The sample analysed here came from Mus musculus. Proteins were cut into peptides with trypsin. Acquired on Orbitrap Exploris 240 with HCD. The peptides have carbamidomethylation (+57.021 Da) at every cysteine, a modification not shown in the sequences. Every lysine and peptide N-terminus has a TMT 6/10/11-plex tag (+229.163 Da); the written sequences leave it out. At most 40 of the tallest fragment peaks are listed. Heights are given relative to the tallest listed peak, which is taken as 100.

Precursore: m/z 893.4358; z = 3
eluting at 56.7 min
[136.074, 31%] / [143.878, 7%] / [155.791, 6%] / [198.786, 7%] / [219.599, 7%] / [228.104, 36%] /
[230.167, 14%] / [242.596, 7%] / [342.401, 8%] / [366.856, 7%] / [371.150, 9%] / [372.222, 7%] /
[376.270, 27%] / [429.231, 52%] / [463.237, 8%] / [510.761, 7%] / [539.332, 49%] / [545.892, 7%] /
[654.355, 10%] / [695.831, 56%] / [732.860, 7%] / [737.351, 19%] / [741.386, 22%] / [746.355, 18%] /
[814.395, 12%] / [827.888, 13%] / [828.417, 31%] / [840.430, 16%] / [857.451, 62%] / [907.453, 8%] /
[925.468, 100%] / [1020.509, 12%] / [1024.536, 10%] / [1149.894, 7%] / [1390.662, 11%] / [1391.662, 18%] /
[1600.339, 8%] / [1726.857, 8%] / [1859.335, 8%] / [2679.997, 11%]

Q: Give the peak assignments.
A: y1 +K (376.270) | y2 +Y (539.332) | y3 +D (654.355) | y4 +S (741.386) | y5 +S (828.417) | y6 +P (925.468) | y6^2 (463.237) | y7 +V (1024.536) | b6 (857.451) | b6^2 (429.231) | b7 +Y (1020.509) | b7^2 (510.761) | b11 (1390.662) | b11^2 (695.831) | b12^2 +T (746.355) | b13^2 +Y (827.888) | y6-H2O (907.453) | b6-NH3 (840.430) | b12-H2O^2 (737.351) | int(PTGD) (371.150) | imm Y (136.074) | tag ion (230.167) | b11 M+1 (1391.662)

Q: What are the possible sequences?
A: {"REGGIDYPTGDTYVPSSDYK": "99%"}

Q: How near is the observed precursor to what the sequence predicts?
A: The mass error is -15.7 ppm, as the calculated m/z is 893.4499.

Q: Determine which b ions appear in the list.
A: b6, b7, b11, b12 and b13.

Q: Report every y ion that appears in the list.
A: y1, y2, y3, y4, y5, y6 and y7.